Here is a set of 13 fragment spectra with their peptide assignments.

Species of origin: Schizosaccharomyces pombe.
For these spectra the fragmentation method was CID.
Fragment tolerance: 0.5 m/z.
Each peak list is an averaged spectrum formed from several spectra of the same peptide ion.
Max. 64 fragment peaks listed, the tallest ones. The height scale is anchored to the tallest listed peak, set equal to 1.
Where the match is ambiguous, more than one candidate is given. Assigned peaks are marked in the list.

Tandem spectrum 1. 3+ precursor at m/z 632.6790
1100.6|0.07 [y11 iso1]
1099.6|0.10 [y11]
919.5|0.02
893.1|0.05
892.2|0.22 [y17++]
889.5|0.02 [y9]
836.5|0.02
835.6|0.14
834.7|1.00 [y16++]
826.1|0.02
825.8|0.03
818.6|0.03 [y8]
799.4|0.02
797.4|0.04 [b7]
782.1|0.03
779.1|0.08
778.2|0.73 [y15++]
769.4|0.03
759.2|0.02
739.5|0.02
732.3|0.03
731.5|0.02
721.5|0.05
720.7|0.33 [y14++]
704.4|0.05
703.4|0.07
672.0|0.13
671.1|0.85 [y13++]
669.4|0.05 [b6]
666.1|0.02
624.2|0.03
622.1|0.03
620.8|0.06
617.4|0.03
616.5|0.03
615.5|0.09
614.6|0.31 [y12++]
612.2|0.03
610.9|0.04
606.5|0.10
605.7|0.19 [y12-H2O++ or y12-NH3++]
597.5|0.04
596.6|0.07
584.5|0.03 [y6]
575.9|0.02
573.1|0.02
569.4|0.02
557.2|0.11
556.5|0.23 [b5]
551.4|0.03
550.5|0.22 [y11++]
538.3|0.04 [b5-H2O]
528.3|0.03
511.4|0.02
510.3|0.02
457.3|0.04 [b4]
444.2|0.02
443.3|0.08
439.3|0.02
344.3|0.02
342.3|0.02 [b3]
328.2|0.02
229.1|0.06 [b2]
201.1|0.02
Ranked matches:
1. IDIDVLQPLASFGATAHK 0.99
Taxon: Schizosaccharomyces pombe
Order taken from the database: P8-L9, S11-F12, G13-K18

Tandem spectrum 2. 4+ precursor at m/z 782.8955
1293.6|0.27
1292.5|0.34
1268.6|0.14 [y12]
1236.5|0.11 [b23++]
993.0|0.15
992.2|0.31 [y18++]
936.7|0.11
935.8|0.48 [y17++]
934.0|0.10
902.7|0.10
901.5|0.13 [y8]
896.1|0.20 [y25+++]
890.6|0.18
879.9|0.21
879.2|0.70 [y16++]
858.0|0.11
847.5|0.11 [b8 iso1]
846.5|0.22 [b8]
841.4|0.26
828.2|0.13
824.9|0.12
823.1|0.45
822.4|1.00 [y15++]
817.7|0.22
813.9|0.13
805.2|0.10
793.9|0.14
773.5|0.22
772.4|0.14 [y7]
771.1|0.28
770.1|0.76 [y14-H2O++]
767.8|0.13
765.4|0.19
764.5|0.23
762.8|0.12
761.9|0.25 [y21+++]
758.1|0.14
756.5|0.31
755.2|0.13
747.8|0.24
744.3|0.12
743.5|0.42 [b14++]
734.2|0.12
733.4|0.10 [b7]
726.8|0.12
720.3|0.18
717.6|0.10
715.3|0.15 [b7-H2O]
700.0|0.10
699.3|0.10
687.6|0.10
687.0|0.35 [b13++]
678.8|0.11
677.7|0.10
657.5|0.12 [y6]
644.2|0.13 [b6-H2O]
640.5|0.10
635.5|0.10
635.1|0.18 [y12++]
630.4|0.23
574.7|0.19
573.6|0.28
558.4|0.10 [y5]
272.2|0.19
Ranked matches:
1. ENAEM[+15.9949]AAISNVLLLSC[+57.0215]KPQAAEDVLNSPK 0.99
Taxon: Schizosaccharomyces pombe
Order taken from the database: E1-E4, M5-A7, S9-V11, S15-K17, P18-A21, L25-K29

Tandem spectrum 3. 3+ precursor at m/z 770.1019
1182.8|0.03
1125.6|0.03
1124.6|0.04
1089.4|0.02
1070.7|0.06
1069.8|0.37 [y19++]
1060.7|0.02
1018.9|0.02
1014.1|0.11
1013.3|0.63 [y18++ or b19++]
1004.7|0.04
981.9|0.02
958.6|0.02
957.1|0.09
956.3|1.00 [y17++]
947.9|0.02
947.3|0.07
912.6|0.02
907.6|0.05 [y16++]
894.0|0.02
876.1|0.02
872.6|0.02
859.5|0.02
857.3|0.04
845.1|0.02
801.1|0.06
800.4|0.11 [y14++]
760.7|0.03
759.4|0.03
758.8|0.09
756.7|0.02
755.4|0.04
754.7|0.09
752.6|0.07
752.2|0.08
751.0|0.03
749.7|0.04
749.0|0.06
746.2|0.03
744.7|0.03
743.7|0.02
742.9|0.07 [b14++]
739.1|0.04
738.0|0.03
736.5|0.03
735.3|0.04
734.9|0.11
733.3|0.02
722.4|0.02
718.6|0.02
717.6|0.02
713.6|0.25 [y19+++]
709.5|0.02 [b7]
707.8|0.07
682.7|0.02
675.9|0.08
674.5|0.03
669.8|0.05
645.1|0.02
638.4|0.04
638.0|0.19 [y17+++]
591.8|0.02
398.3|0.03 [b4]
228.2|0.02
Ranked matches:
1. AVINPTIEVYGDIVLLNSLHK 0.90
Taxon: Schizosaccharomyces pombe
Order taken from the database: A1-V2, I3-N4, T6-I7, E8-V14, L15-K21

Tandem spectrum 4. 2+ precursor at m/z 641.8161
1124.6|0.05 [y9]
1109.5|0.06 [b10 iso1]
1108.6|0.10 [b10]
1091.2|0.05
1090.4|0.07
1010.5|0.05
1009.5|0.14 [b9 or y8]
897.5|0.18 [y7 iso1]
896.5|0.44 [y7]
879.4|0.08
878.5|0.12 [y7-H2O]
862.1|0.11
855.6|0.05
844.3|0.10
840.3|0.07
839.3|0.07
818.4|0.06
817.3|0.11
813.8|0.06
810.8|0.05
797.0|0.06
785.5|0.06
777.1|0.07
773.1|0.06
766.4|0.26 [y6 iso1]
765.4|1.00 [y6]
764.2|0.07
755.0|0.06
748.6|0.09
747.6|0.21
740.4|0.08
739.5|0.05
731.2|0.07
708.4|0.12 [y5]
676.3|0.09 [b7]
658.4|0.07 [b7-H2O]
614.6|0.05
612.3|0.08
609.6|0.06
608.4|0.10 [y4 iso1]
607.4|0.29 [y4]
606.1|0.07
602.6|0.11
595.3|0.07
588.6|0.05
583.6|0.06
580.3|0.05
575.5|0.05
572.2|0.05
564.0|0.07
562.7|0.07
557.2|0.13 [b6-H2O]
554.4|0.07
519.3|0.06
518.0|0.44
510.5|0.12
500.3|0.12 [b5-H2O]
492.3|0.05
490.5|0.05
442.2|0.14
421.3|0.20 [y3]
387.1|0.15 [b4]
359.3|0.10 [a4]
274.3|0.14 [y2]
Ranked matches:
1. ASDLMGTWFVR 0.99
Taxon: Schizosaccharomyces pombe
Order taken from the database: A1-S2, D3-L4

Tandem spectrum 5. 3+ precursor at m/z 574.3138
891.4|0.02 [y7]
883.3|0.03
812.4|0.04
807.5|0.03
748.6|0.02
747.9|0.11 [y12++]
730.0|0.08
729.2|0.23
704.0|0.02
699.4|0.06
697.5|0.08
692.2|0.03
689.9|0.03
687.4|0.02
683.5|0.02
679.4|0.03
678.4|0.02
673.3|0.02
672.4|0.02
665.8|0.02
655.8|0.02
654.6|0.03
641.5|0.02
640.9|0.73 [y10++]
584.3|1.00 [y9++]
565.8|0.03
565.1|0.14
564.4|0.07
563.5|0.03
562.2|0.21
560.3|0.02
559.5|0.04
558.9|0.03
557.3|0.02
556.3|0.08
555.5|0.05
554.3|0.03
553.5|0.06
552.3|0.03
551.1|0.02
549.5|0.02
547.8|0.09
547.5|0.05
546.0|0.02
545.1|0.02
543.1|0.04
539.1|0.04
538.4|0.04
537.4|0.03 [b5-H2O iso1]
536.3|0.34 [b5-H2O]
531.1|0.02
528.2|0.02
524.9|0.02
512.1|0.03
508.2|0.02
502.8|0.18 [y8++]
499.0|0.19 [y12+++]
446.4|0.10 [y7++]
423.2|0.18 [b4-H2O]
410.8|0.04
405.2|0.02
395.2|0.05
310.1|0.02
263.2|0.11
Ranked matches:
1. EPTLLYLAQYRPEK 0.99
Taxon: Schizosaccharomyces pombe
Order taken from the database: E1-P2, T3-L4, A8-K14

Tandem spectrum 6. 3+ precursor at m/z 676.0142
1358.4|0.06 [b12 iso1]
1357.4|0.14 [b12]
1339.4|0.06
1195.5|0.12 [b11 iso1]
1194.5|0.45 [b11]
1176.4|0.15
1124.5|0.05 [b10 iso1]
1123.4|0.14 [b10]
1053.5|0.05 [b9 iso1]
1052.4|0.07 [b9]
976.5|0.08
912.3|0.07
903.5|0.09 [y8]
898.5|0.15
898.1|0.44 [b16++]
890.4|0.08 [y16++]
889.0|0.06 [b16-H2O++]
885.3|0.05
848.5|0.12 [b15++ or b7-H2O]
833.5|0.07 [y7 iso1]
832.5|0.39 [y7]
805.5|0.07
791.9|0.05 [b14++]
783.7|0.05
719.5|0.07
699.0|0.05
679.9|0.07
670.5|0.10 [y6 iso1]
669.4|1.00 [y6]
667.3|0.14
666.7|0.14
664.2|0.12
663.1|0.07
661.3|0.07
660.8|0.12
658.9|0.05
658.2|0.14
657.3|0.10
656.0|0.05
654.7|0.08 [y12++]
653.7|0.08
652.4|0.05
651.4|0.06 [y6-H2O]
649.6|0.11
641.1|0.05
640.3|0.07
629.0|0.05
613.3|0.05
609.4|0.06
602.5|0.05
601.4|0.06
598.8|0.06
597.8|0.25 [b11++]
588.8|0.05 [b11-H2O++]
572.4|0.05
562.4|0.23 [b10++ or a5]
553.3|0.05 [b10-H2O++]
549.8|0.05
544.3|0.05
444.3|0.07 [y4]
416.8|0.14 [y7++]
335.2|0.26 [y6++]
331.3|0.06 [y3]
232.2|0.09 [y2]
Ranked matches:
1. FVTIEEFADAAYPQLVGR 0.99
Taxon: Schizosaccharomyces pombe
Order taken from the database: F1-V2, T3-E6, F7-D9, P13-Q14, G17-R18

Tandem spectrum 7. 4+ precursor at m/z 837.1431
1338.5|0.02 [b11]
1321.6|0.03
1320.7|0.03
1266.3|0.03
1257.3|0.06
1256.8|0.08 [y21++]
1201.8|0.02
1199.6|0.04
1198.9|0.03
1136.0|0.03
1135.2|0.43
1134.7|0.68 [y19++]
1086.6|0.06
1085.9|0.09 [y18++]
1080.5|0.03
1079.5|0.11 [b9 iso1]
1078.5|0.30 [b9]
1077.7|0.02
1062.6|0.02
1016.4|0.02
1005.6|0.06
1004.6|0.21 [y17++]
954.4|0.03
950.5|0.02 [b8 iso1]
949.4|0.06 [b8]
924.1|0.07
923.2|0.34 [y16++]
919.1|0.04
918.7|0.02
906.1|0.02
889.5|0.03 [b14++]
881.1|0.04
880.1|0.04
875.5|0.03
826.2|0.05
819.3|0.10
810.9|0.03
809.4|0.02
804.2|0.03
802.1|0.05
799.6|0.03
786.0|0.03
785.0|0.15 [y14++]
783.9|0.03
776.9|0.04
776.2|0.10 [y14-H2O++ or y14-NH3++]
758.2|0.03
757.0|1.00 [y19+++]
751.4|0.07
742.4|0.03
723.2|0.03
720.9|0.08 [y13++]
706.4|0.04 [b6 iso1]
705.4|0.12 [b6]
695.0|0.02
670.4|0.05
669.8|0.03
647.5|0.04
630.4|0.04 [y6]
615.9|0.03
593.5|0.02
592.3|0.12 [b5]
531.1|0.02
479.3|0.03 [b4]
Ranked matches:
1. HDIIILEDEPYYYLQM[+15.9949]DAYEGKPEAADK 0.99
Taxon: Schizosaccharomyces pombe
Order taken from the database: H1-I4, Y13-L14, M16-K22, P23-K28

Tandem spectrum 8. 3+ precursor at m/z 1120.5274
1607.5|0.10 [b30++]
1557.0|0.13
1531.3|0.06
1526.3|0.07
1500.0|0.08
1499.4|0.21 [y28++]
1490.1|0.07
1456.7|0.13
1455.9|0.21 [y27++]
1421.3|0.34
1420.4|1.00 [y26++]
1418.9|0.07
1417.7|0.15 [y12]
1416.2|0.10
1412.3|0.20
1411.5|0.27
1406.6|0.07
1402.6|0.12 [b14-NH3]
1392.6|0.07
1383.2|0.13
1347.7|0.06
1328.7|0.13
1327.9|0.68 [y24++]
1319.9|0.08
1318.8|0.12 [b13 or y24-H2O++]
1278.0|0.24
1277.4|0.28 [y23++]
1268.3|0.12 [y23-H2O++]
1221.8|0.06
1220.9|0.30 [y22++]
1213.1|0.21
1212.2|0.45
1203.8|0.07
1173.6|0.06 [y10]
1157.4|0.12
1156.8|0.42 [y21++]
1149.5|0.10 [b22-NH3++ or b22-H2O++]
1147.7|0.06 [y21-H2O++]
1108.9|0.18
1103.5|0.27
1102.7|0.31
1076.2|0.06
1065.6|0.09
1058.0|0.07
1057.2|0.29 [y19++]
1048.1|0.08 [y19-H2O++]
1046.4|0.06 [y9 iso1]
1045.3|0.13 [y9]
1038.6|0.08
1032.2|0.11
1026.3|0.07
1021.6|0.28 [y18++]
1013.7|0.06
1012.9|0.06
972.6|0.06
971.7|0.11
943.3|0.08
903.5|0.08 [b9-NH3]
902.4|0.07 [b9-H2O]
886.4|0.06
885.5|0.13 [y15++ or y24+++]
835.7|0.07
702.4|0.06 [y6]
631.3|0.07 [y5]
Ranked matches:
1. FTNSAGQTIQAQATGNTHNPFQSQQATGYYK 0.99
Taxon: Schizosaccharomyces pombe
Order taken from the database: F1-N3, G6-Q7, A11-Q12, T14-N19, P20-F21, S23-Q25, T27-Y30

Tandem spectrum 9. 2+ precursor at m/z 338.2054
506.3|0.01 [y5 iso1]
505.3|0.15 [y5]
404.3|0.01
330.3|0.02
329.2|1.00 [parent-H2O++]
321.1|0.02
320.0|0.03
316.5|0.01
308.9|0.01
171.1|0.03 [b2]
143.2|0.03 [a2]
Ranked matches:
1. GLTSIGK 0.90
Order taken from the database: G1-L2, T3-K7

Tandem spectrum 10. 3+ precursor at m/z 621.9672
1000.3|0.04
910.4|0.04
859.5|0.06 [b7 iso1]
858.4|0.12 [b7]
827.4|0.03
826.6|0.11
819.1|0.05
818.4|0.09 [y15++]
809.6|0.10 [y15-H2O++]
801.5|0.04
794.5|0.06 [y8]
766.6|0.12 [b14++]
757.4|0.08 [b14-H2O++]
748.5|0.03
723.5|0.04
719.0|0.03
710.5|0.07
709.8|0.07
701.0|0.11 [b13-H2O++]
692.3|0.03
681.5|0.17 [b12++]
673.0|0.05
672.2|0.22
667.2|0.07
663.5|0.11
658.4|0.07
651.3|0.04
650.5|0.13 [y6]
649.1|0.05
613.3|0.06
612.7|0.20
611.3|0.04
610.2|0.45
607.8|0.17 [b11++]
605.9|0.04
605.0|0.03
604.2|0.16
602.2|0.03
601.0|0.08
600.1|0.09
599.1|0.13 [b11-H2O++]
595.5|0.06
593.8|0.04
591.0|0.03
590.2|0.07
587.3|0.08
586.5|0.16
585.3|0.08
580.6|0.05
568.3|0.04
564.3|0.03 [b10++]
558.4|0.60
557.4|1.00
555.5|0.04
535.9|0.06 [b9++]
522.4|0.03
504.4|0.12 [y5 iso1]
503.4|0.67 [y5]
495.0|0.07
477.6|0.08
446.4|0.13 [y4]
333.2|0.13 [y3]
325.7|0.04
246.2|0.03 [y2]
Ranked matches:
1. IDSIHEYPDGSFGISAR 0.99
Taxon: Schizosaccharomyces pombe
Order taken from the database: I1-D2, S3-Y7, P8-D9, A16-R17

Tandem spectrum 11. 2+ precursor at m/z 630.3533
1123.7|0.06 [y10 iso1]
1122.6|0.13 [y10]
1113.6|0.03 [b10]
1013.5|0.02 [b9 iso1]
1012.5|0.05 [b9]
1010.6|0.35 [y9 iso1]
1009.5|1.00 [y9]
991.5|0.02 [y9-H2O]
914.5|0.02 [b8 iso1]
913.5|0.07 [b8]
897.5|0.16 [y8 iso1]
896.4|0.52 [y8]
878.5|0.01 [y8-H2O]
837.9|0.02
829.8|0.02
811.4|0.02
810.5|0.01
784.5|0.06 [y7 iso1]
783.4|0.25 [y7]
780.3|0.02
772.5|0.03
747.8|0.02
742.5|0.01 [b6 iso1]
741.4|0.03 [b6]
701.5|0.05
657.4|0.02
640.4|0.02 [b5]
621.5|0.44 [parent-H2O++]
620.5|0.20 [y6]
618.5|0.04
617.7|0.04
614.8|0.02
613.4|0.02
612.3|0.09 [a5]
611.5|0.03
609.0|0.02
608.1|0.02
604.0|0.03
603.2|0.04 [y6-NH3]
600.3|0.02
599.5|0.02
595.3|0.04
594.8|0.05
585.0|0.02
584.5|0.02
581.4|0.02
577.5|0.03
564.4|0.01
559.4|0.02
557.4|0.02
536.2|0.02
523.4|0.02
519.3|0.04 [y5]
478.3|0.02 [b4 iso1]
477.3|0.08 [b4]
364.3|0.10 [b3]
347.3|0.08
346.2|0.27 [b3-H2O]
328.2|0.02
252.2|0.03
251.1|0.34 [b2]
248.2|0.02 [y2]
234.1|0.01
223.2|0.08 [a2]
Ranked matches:
1. HLILYTGDVTK 0.99
Taxon: Schizosaccharomyces pombe
Order taken from the database: G7-D8

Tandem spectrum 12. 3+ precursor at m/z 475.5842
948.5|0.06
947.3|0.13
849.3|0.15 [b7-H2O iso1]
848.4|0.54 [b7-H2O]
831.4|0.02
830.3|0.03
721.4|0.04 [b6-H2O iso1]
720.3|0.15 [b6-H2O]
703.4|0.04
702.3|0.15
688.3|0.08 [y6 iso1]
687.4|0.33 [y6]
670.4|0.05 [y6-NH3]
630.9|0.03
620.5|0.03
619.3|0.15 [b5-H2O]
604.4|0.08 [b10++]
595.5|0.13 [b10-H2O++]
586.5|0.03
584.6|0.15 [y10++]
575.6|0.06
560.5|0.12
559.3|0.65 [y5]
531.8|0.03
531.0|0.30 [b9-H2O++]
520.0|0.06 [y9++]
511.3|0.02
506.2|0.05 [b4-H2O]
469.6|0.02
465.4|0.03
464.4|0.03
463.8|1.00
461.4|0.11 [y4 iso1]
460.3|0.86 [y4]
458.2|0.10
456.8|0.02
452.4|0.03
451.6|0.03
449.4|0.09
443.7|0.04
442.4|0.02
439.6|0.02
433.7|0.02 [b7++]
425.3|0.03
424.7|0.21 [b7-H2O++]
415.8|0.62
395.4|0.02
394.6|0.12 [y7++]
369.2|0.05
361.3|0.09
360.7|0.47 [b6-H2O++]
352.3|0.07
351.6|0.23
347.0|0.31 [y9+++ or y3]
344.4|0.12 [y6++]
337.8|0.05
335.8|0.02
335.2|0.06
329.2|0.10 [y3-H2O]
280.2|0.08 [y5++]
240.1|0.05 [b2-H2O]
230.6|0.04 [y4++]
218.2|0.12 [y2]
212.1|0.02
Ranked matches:
1. EQEHLTQVLEAK 0.99
Taxon: Schizosaccharomyces pombe
Order taken from the database: E1-Q2, H4-L5, L9-E10, A11-K12

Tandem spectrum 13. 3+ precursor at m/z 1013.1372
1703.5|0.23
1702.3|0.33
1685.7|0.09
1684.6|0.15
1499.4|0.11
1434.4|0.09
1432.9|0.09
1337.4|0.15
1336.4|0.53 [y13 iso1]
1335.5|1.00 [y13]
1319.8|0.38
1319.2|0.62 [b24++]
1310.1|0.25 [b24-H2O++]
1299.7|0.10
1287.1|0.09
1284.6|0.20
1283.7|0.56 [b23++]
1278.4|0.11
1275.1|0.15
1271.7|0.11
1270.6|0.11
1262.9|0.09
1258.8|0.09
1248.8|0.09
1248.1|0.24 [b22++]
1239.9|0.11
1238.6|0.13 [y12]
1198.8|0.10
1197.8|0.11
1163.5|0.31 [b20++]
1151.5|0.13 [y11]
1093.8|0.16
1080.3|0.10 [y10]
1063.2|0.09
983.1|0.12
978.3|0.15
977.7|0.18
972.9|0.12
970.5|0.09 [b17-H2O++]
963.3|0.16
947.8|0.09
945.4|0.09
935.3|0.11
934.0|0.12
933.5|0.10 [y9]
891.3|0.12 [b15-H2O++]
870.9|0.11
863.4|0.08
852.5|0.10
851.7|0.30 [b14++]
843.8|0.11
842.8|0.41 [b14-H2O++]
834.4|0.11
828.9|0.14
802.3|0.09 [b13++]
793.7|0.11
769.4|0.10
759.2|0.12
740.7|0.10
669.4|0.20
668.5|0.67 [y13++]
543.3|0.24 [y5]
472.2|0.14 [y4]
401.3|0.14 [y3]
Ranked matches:
1. FEVEM[+15.9949]QWGHIGWSVPSAM[+15.9949]GYAVAAPER 0.90
Taxon: Schizosaccharomyces pombe
Order taken from the database: F1-S13, G19-Y20, A21-V22, P25-R27